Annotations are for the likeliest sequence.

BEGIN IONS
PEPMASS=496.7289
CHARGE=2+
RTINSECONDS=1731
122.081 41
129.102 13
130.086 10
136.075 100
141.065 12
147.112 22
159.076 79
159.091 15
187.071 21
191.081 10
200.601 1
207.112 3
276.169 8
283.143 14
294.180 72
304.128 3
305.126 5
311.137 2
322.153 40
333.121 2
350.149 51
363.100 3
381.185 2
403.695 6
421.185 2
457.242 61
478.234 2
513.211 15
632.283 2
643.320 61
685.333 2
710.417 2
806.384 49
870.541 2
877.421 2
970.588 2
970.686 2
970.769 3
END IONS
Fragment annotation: {"immonium Y": 136.075, "a2+": 159.076, "y2+": 294.180, "y3+": 457.242, "y4+": 643.320, "internal YW": 350.149, "y5+": 806.384, "internal YW-CO": 322.153, "y1+": 147.112, "b2+": 187.071, "internal YWY": 513.211, "immonium W": 159.091, "internal YF-CO": 283.143, "y1-H2O+": 129.102, "y1-NH3+": 130.086, "y2-H2O+": 276.169, "y5++": 403.695, "y6+": 877.421, "internal YF": 311.137, "internal AYW": 421.185}
Candidate: DAYWYFK, probability 99%
Formula: C51H61N9O12 | Calculated monoisotopic mass: 991.4440 Da | Precursor mass error: -0.7 ppm | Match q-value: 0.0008 | Neutral mass: 991.443 Da

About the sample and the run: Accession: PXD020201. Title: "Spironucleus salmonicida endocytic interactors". Biological source: Spironucleus salmonicida. Conditions of this sample: extract: native anti-HA co-immunoprecipitation eluate. Protease used: trypsin. Spectra from Orbitrap Fusion Lumos.